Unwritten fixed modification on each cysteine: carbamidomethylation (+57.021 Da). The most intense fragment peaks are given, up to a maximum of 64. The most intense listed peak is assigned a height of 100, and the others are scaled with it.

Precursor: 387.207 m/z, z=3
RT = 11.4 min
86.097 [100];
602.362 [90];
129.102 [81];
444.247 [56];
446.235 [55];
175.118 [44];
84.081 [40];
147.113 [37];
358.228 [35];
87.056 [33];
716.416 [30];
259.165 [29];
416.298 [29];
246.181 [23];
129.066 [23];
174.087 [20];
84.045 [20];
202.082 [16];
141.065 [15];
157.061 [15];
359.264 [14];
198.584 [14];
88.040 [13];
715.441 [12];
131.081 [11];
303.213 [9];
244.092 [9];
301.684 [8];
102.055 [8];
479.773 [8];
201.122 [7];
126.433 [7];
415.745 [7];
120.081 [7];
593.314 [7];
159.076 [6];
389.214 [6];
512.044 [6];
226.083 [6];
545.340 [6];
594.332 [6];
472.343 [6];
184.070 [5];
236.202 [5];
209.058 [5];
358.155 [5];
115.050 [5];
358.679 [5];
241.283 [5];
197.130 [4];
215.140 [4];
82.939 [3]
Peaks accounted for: y1 (175.118), y2 (303.213), y3 (416.298), y4 (545.340), y5 (602.362), y5^2+ (301.684), y6 (715.441), y6^2+ (358.228), y7^2+ (415.745), y8^2+ (444.247), y9^2+ (479.773), b2 (202.082), b2-18 (184.070), a1 (87.056), a2 (174.087), int(AG) (129.066), int(SA-28) (131.081), int(SA-18) (141.065), int(SA) (159.076), int(AGD) (244.092), Imm-E-18 (84.045), Imm-K-17 (84.081), Imm-L/I (86.097), Imm-D (88.040), Imm-E (102.055)
Likeliest peptide: NSAGDLGEIKR
Estimated probability: 0.99
Mods: none
Calculated mass: 1158.5993 Da
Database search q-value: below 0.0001
Source protein: Glucanase (SMACR_03724, A0A8S8ZGG9)
Residues: 312-322
Order not shown by the fragments: N1-S2

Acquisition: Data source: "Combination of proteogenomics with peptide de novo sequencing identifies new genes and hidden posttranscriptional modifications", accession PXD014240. The origin of the sample is Sordaria macrospora. Recorded for this sample: strain: R19027 (wild type); genotype: wild type; genome: PRJNA391581; material: mycelium; time: 7 days; medium: BMM liquid medium; method: trypsin digestion, pH 8. Digestion: trypsin.